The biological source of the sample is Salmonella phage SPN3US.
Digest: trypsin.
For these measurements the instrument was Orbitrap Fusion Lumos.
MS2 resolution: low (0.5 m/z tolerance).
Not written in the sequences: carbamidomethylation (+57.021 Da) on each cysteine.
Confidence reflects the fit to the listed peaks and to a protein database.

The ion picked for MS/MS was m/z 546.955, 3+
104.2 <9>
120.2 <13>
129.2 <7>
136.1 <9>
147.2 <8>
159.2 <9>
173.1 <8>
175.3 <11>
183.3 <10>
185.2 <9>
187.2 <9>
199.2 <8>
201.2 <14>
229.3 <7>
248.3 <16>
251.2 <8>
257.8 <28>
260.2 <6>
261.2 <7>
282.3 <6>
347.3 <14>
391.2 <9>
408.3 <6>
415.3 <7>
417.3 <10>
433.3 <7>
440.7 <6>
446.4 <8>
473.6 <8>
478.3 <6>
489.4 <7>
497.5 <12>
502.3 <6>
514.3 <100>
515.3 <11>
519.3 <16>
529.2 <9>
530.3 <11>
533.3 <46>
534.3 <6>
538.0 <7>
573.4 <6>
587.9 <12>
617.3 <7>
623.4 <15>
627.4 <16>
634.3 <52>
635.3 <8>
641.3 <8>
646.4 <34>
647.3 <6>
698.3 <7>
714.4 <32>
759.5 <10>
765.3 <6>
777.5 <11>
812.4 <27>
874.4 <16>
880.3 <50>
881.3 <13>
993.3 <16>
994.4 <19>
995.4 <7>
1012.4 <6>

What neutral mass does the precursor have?
1637.843 Da, calculated as (m/z − 1.00728) × 3.

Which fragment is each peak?
ion	m/z
immonium M	104.2
immonium F	120.2
y1	147.2
y2	248.3
b4++	260.2
y3	347.3
b3	391.2
b7++	440.7
y4	446.4
b8++	497.5
b4-NH3	502.3
b4	519.3
y5	533.3
y5 isotope	534.3
b5-NH3	617.3
b5	634.3
b5 isotope	635.3
y6	646.4
y6 isotope	647.3
y12++	698.3
y7	759.5
b6	765.3
y8	874.4
b7	880.3
b7 isotope	881.3
b8	993.3

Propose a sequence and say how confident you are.
RSFQDMDLISVVTK (99%)

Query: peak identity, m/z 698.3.
The peak at m/z 698.3 is y12++: the last 12 residues (FQDMDLISVVTK), charge 2+.

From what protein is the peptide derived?
Uncharacterized protein (SPN3US_0022, G5DEB5), residues 482 to 495.

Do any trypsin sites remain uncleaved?
1; cleavage was missed after R1.